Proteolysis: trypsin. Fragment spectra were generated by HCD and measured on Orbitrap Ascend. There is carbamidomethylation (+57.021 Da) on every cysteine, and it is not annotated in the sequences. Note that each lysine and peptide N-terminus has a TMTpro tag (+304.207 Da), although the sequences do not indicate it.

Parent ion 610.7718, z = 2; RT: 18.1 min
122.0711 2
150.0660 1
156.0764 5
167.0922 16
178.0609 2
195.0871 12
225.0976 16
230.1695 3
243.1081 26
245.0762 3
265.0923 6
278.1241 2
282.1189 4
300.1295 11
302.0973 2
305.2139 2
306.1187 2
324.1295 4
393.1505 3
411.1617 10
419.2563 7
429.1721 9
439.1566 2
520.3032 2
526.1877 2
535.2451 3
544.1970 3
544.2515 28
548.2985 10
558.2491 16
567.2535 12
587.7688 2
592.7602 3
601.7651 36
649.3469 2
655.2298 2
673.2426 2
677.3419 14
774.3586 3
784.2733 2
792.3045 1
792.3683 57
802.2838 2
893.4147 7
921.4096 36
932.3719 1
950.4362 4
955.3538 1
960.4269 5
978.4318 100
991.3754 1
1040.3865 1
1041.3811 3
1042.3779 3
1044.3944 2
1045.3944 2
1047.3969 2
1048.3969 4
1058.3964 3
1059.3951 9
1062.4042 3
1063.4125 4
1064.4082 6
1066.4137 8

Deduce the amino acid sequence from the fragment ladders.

Precursor: m/z 610.7718; charge: 2+; neutral mass: 1219.529 Da.

Reading from the C-terminal end, the y series starts at water plus a proton (19.018):
y2 243.1081: +224.0903 = a gap, perhaps H + S
y3 300.1295: +57.0214 = G
y4 429.1721: +129.0426 = E
y5 544.1970: +115.0249 = D
y6 673.2426: +129.0456 = E
y7 802.2838: +129.0412 = E
Step from the last y ion to MH+: 418.25 = N with the terminal +304.21

b-ion ladder, read starting at the N-terminus, from a single proton (1.007):
b1 419.2563: +418.2490 = N with the terminal +304.21
b2 548.2985: +129.0422 = E
b3 677.3419: +129.0434 = E
b4 792.3683: +115.0264 = D
b5 921.4096: +129.0413 = E
b6 978.4318: +57.0222 = G
Gap from the last b ion to MH+ - H2O: 224.09 = a gap, perhaps H + S

Sequence with mass gaps: NEEDEG<224.0903>.

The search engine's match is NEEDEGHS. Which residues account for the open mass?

HS weighs 224.091, for the gap of 224.0903.
Total: 1219.528 Da calculated, 1219.529 Da from the precursor.

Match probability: 0.99
Ion assignments:
167.0922  GH-CO internal
195.0871  GH internal
225.0976  y2-H2O
243.1081  y2
245.0762  ED internal
282.1189  y3-H2O
300.1295  y3
302.0973  DEG internal
305.2139  cleaved tag
306.1187  EGH-H2O internal
324.1295  EGH internal
411.1617  y4-H2O
419.2563  b1
429.1721  y4
439.1566  DEGH internal
520.3032  a2
526.1877  y5-H2O
544.1970  y5
548.2985  b2
558.2491  b7^2
601.7651  precursor-H2O^2
649.3469  a3
655.2298  y6-H2O
673.2426  y6
677.3419  b3
774.3586  b4-H2O
784.2733  y7-H2O
792.3683  b4
802.2838  y7
893.4147  a5
921.4096  b5
950.4362  a6
960.4269  b6-H2O
978.4318  b6